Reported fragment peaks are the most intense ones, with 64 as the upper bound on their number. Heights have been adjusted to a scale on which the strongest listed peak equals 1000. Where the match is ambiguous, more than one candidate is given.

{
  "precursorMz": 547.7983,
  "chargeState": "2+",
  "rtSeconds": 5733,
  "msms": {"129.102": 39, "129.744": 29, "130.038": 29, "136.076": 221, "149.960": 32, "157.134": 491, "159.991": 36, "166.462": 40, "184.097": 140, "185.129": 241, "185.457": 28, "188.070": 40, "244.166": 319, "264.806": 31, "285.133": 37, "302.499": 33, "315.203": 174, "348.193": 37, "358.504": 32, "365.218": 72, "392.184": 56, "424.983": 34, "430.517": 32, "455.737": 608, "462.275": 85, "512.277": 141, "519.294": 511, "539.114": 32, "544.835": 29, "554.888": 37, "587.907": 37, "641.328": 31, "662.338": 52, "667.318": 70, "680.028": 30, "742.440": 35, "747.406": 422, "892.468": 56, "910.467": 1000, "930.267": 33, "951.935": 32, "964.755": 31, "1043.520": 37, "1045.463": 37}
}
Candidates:
1) ALYK[Succinyl]GFAPK, 99%
From protein: Mitochondrial 2-oxodicarboxylate carrier 1 (ODC1, Q03028)
Neutral mass: 1093.582 Da
Peak annotations: 129.102 [y1-H2O], 136.076 [imm Y], 157.134 [a2], 185.129 [b2], 244.166 [y2], 315.203 [y3], 348.193 [b3], 392.184 [internal-YK[Succinyl]], 455.737 [y7²⁺], 462.275 [y4], 512.277 [y8²⁺], 519.294 [y5], 747.406 [y6], 910.467 [y7]

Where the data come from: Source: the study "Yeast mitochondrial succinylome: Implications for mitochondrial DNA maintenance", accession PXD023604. The sample was prepared from Saccharomyces cerevisiae. Digestion enzyme: trypsin. Data were collected with HCD fragmentation on LTQ Orbitrap Elite.